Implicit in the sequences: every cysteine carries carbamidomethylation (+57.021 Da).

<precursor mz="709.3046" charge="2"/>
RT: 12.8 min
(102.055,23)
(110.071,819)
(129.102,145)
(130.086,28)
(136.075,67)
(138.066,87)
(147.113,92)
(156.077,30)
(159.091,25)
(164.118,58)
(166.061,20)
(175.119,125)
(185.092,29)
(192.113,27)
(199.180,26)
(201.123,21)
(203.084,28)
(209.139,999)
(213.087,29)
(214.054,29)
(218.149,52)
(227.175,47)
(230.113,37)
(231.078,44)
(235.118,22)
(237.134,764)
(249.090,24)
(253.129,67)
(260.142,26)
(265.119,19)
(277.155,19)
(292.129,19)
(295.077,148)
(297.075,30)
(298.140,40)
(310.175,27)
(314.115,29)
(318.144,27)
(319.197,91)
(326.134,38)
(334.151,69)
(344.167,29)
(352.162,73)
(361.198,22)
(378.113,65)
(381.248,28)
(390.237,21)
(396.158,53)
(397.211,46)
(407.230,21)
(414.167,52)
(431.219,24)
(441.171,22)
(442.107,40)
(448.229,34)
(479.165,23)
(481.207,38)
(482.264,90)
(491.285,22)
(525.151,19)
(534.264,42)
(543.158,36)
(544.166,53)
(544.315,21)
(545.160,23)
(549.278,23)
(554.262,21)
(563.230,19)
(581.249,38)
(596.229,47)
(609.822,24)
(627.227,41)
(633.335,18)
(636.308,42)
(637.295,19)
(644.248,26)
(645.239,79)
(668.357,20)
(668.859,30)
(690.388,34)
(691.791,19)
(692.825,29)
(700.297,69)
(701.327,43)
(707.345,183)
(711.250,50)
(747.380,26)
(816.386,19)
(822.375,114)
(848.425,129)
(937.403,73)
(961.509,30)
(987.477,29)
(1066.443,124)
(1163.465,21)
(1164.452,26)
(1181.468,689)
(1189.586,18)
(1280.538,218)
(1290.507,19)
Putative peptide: HVDEDDASTSWR (confidence 0.99)
Elemental formula: C58H84N18O24 | Theoretical neutral mass: 1416.5906 Da | Precursor mass error: +2.9 ppm | Intensity explained: 61% | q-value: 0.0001 | Measured neutral mass: 1416.595 Da | Residues the ladder does not order: none
Explained peaks:
102.06	immonium E
110.07	immonium H
159.09	immonium W
175.12	y1+
209.14	a2+
237.13	b2+
334.15	b3-H2O+
344.17	y2-NH3+
352.16	b3+
361.20	y2+
448.23	y3+
481.21	b4+
549.28	y4+
596.23	b5+
636.31	y5+
700.30	parent-H2O++
707.35	y6+
711.25	b6+
822.38	y7+
937.40	y8+
1066.44	y9+
1163.47	y10-H2O+
1164.45	y10-NH3+
1181.47	y10+
1280.54	y11+

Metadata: Organism of origin: Arabidopsis thaliana. Conditions of this sample: material: anthers; time: flower stage 12-15; genotype: QQS overexpression (35S:QQS-GFP); extract: anti-GFP immunoprecipitation. Protease used: trypsin. Instrument: LTQ; fragmentation: HCD.